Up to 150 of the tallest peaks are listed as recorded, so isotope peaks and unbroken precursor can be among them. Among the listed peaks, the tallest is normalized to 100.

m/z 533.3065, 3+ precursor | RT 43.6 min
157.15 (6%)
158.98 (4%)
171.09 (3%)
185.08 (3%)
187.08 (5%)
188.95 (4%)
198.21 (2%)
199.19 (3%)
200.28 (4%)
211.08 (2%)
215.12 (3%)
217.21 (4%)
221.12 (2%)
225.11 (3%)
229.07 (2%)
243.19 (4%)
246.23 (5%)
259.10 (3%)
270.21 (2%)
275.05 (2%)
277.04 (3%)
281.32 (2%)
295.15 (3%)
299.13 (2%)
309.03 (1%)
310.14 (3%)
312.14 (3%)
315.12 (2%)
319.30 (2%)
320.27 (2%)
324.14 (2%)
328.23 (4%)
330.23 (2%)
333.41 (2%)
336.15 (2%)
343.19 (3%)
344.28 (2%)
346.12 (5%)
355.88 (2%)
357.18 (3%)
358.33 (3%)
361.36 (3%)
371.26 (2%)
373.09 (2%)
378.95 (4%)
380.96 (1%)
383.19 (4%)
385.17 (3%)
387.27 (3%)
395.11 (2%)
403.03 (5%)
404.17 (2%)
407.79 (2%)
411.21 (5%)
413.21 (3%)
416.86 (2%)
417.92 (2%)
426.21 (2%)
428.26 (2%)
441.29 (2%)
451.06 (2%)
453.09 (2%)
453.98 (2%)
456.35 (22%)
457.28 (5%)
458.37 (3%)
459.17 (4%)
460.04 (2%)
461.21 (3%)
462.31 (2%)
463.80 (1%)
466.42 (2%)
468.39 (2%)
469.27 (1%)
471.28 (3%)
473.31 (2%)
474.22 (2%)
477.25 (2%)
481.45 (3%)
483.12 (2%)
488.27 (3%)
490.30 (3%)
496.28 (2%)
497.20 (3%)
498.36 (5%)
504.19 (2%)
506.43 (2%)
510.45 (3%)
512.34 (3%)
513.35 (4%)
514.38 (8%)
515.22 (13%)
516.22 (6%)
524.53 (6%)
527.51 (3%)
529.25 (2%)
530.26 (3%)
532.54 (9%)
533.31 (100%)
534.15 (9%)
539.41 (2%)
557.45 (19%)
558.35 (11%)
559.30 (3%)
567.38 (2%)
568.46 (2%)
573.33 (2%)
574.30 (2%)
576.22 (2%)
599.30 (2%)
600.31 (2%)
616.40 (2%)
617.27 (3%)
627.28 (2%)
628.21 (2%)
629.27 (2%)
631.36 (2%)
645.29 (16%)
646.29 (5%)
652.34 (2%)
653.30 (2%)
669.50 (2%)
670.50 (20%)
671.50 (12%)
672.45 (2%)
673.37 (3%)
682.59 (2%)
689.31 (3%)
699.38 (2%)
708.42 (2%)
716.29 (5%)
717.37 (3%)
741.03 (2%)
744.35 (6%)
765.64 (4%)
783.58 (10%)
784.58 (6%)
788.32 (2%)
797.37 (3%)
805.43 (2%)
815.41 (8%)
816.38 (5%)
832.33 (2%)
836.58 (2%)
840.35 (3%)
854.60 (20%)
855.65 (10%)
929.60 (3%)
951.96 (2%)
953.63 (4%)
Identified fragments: 246.23 (y2 +VK) | 456.35 (y4 +PI) | 557.45 (y5 +T) | 670.50 (y6 +L) | 783.58 (y7 +L) | 854.60 (y8 +A) | 953.63 (y9 +V) | 187.08 (b2 +AD) | 645.29 (b6) | 744.35 (b7 +V) | 815.41 (b8 +A) | 539.41 (y5-H2O) | 385.17 (b4-H2O) | 627.28 (b6-H2O) | 504.19 (a5) | 457.28 (y4 13C) | 646.29 (b6 13C) | 671.50 (y6 13C) | 784.58 (y7 13C) | 816.38 (b8 13C) | 855.65 (y8 13C)
Hits: {"ADSEELVALLTPIVK": "99%"}
Chemical formula: C72H124N16O24 | Calculated mass: 1596.8974 Da | Precursor error: +0.1 ppm | Share of listed intensity explained: 29% | Cleavages seen: 8 of 14 | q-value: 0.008 | Precursor neutral mass: 1596.898 Da | Order not shown by the fragments: A1-D2, S3-L6, P12-I13, V14-K15

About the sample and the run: Recorded for this sample: organism: enrichment culture (Acetobacterium wieringae and Comamonas sp.); material: cells; medium: H2/bicarbonate minimal medium; treatment: no isoprene; time: 10 days. The protein sample was treated with trypsin for digestion. Acquired on Orbitrap Fusion Lumos with HCD. The fragment scans are low resolution (about ±0.5 m/z).